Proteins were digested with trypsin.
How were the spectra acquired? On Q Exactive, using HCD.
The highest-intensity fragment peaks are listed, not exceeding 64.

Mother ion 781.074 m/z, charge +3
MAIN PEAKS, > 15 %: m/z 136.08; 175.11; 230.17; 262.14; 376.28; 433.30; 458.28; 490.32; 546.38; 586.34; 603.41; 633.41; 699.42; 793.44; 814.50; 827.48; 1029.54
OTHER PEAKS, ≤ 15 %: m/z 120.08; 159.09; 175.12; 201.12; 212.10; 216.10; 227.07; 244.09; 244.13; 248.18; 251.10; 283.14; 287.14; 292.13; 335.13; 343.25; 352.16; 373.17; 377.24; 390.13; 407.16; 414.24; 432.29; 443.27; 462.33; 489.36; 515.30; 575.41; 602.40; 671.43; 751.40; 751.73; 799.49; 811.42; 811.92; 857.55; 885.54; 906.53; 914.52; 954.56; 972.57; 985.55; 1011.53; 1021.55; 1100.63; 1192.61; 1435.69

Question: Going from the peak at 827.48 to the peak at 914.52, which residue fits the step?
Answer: Between the peaks lies a gap of 87.04, matching serine (S), for which the residue mass is 87.03.

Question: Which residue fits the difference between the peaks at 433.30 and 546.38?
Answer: The separation is 113.08, consistent with leucine or isoleucine (L/I) at residue mass 113.08.

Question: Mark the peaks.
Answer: [(376.28, "y(1) +K[TMT6plex]"), (433.30, "y(2) +G"), (546.38, "y(3) +I"), (633.41, "y(4) +S"), (793.44, "y(5) +C[Carbamidomethyl]"), (906.53, "y(6) +L"), (1021.55, "y(7) +D"), (343.25, "b(1) +[TMT6plex]-I"), (458.28, "b(2) +D"), (586.34, "b(3) +Q"), (699.42, "b(4) +L"), (827.48, "b(5) +Q"), (914.52, "b(6) +S"), (1029.54, "b(7) +D"), (1192.61, "b(8) +Y"), (1435.69, "b(10) +QD"), (1011.53, "b(7)-H2O"), (671.43, "a(4)"), (799.49, "a(5)"), (201.12, "int(SI)"), (216.10, "int(QS)"), (244.09, "int(DQ)"), (292.13, "int(YQ)"), (407.16, "int(DYQ)"), (136.08, "Imm-Y"), (230.17, "whole tag")]

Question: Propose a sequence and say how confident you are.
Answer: [TMT6plex]-IDQLQSDYQDLC[Carbamidomethyl]SIGK[TMT6plex]
Reliability: confident
Other candidates: none close

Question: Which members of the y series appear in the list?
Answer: y1, y2, y3, y4, y5, y6 and y7.

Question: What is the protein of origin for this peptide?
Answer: Nesprin-1 (SYNE1, Q8NF91), residues 3896 to 3911.